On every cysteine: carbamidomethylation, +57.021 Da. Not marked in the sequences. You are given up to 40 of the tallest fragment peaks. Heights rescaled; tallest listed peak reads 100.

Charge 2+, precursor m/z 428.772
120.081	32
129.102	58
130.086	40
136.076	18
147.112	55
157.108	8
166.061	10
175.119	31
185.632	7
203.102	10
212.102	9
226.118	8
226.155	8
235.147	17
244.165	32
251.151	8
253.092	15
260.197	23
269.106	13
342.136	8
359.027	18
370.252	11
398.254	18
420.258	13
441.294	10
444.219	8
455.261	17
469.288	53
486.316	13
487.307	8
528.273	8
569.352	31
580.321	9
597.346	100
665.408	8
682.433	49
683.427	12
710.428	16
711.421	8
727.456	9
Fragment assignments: {"129.10": "y1-H2O+", "130.09": "y1-NH3+", "147.11": "y1+", "235.15": "b4++", "260.20": "y2+", "370.25": "a3+", "398.25": "b3+", "420.26": "parent-NH3++", "441.29": "a4+", "469.29": "b4+", "569.35": "a5+", "580.32": "b5-NH3+", "597.35": "b5+", "682.43": "a6+", "710.43": "b6+"}
Best hit: RQIAQLK
Match probability: 90%
PTMs: none; Elemental formula: C37H69N13O10; Monoisotopic mass: 855.5290 Da; Bonds covered: 4 of 6

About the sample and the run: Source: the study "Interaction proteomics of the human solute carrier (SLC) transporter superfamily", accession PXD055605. Sampled organism(s): Homo sapiens. Conditions of this sample: strain: HEK 293 Jump In T-REx; material: cells; genotype: overexpression of strep-HA-tagged SLC15A3; treatment: doxycycline induction; dose: 1 µg/mL doxycycline; time: 24 h induction; medium: high-glucose DMEM with 10% FBS; extract: StrepTactin affinity purification. Protease for the digest: trypsin. Spectra were acquired by HCD fragmentation; the instrument was Q Exactive.